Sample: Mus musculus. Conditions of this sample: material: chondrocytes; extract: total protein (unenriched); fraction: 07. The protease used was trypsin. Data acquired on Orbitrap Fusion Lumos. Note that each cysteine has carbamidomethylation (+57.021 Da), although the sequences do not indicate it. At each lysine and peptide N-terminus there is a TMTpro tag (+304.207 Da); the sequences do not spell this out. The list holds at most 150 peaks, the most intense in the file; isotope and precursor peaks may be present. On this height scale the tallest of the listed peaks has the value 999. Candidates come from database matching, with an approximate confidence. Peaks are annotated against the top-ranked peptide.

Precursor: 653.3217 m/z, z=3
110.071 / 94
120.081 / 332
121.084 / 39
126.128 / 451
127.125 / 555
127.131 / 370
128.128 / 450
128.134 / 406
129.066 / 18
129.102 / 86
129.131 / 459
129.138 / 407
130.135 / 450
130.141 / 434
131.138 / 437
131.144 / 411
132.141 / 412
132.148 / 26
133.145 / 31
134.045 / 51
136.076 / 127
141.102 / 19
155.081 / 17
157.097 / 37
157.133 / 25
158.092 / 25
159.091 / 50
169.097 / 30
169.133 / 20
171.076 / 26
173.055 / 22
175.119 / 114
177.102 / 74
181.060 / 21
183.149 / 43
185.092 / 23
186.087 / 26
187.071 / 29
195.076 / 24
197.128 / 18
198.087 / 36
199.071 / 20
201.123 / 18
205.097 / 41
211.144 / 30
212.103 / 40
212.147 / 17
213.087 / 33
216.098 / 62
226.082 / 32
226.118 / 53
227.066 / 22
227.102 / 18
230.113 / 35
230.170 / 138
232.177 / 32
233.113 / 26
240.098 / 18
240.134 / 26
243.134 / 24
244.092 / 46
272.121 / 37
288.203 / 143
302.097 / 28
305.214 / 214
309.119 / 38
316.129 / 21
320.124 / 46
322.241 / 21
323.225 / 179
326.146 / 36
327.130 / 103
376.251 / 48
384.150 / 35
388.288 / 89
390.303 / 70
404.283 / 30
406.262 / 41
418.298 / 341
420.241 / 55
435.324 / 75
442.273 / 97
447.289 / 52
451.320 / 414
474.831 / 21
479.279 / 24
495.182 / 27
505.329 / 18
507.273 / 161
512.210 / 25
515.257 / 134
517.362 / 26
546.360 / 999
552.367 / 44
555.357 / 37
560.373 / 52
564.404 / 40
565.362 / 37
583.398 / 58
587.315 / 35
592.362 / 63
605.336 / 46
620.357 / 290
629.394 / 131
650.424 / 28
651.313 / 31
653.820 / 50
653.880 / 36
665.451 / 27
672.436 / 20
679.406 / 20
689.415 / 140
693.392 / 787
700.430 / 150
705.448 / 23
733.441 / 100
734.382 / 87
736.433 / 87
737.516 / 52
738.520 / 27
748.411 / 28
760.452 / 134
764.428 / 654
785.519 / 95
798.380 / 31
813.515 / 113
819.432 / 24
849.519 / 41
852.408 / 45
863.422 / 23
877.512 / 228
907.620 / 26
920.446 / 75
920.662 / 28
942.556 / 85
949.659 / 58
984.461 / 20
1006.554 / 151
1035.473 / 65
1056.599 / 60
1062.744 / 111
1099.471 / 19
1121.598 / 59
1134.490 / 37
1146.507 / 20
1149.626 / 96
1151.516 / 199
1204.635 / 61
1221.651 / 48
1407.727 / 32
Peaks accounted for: 546.36 b2, 693.39 b3, 764.43 b4, 127.13 tag reporter, 129.13 tag reporter, 126.13 tag reporter, 128.13 tag reporter, 130.14 tag reporter, 131.14 tag reporter, 130.14 tag reporter, 132.14 tag reporter, 131.14 tag reporter, 129.14 tag reporter, 128.13 tag reporter, 127.13 tag reporter, 418.30 b1, 120.08 imm(F), 877.51 b5, 305.21 tag ion, 1006.55 b6, 700.43 b4-CH4SO, 629.39 b3-CH4SO, 813.52 b5-CH4SO, 736.43 a4, 942.56 b6-CH4SO, 390.30 a1, 1056.60 b7-CH4SO, 1221.65 b8, 320.12 internal GFD, 849.52 a5, 121.08 imm(F) isotope, 272.12 y3-H2O, 133.15 tag reporter, 132.15 tag reporter, 233.11 y2
Peptide call: LQM[+15.9949]AIENTQGFDGVD (99%)
Chemical formula: C77[13C]7H133N19[15N]2O30S | Explained intensity: 61% | Bond coverage: 8 of 14 | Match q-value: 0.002 | Source protein: E3 ubiquitin-protein ligase NEDD4 (Nedd4, P46935) | Taxon: Mus musculus | Observed mass: 1956.943 Da | Residues the ladder does not order: N7-T8, Q9-G13, V14-D15